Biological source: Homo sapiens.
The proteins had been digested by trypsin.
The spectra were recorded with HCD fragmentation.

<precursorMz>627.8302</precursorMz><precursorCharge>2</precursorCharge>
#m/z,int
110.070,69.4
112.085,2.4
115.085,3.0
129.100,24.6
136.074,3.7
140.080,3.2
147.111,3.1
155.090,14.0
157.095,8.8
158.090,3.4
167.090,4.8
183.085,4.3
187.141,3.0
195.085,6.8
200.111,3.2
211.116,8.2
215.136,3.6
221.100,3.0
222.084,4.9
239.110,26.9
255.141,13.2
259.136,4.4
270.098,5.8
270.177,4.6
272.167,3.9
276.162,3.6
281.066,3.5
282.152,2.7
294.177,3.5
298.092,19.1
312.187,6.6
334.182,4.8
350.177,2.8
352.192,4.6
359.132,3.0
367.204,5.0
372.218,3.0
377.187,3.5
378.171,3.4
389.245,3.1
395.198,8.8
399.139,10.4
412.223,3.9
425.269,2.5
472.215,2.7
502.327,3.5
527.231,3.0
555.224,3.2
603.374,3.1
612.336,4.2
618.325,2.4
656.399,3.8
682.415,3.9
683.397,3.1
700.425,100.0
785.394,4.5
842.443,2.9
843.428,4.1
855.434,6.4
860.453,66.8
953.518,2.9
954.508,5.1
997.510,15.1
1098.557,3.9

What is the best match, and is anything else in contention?
1. (carb)-ITHC(cam)PTLLTR, 0.90

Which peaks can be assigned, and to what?
y2 +TR at 276.162, y3 +L at 389.245, y4 +L at 502.327, y5 +T at 603.374, y6 +P at 700.425, y7 +C(cam) at 860.453, y8 +H at 997.510, y9 +T at 1098.557, b1 +(carb)-I at 157.095, b3 +TH at 395.198, b4 +C(cam) at 555.224, y1-NH3 at 158.090, y2-NH3 at 259.136, y3-NH3 at 372.218, y6-H2O at 682.415, y6-NH3 at 683.397, y7-H2O at 842.443, y7-NH3 at 843.428, b3-H2O at 377.187, a1 at 129.100, a3 at 367.204, a4 at 527.231, int TL-CO at 187.141, int TH-CO at 211.116, int TL at 215.136, int TH-H2O at 221.100, int TH at 239.110, int HC(cam)-CO at 270.098, int PTL-H2O at 294.177, int HC(cam) at 298.092, int PTL at 312.187, int C(cam)PT at 359.132, int THC(cam) at 399.139, int PTLL at 425.269, int C(cam)PTL at 472.215, immonium H at 110.070, immonium R-NH3 at 112.085

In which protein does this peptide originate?
Structural maintenance of chromosomes flexible hinge domain-containing protein 1 (SMCHD1, A6NHR9), residues 1853 to 1862.

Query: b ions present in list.
b1, b3 and b4.

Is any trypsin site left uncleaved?
Count: 0.

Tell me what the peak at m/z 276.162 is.
At m/z 276.162 the ion is y2, which denotes the last 2 residues (TR), charge 1+.